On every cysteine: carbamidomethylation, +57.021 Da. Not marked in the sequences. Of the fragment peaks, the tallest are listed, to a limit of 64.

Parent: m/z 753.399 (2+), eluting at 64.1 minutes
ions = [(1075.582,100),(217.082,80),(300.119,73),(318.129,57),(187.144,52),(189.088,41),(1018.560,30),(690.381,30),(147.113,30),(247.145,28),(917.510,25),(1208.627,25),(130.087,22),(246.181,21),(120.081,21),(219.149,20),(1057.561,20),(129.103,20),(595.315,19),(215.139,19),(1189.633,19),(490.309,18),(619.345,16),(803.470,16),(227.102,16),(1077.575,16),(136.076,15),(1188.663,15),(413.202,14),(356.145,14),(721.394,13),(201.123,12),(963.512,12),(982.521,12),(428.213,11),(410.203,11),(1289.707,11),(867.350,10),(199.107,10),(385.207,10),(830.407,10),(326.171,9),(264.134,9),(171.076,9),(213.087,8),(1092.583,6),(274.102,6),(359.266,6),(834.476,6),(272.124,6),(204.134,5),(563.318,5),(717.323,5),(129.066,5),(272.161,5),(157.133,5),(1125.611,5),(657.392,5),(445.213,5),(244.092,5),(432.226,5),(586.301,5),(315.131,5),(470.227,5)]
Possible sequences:
1) SETLGTNLAEMIVK - secure
Modified residues: none
Monoisotopic mass: 1504.7807 Da
Backbone bonds with an ion: 12 of 13
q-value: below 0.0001
Protein: Large ribosomal subunit protein uL1m (mRpL1, Q9VHT5)
Location: 229-242
Explained peaks:
147.113: y1
246.181: y2
359.266: y3
490.309: y4
619.345: y5
690.381: y6
803.470: y7
917.510: y8
1018.560: y9
1075.582: y10
1188.663: y11
1289.707: y12
217.082: b2
318.129: b3
129.103: y1-H2O
130.087: y1-NH3
1057.561: y10-H2O
300.119: b3-H2O
413.202: b4-H2O
470.227: b5-H2O
189.088: a2
187.144: int(TL-CO)
215.139: int(TL)
272.161: int(TLG)
428.213: int(NLAE)
445.213: int(LAEM)
Looks chimeric with: VFAPEEISAM(+15.99)VLGK (2+), giving y2 204.134, b2 247.145, y5 563.318, y7 721.394, y8 834.476, y9 963.512

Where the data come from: Organism of origin: Drosophila melanogaster. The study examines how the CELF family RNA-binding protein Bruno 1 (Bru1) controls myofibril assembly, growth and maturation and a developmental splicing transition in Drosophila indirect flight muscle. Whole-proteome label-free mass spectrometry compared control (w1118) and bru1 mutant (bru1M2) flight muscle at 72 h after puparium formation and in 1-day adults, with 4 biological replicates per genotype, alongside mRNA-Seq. Sample details: material: flight muscle. The peptides come from proteins digested with trypsin. The instrument in this experiment was Q Exactive HF; ions were fragmented by HCD.